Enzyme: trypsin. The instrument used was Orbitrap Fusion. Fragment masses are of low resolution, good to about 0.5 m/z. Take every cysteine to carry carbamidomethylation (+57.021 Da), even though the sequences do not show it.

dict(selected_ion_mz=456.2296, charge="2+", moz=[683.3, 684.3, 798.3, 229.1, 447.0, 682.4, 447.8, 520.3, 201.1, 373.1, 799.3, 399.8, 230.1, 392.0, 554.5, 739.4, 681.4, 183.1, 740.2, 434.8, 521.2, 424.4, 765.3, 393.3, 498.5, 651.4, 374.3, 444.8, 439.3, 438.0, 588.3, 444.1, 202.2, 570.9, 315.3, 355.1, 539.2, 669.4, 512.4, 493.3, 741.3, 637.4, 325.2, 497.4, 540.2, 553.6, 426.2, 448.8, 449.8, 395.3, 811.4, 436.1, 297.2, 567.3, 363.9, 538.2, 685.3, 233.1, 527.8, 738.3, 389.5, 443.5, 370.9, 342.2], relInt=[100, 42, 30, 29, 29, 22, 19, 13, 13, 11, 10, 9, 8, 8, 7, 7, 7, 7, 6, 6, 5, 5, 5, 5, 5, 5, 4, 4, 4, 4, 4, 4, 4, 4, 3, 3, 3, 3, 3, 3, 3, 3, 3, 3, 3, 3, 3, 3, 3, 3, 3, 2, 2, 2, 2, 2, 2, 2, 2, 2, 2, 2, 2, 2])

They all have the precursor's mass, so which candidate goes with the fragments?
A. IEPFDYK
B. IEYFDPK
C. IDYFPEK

C; IDYFPEK. Matched fragment ions of the b and y series: 4 for A, 5 for B and 10 for C.

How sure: 0.99
Ion assignments:
- 373.1: y3
- 520.3: y4
- 683.3: y5
- 798.3: y6
- 399.8: y6++
- 229.1: b2
- 539.2: b4
- 765.3: b6
- 355.1: y3-H2O
- 201.1: a2
- 447.0: p-H2O++
- 684.3: y5 isotope
- 799.3: y6 isotope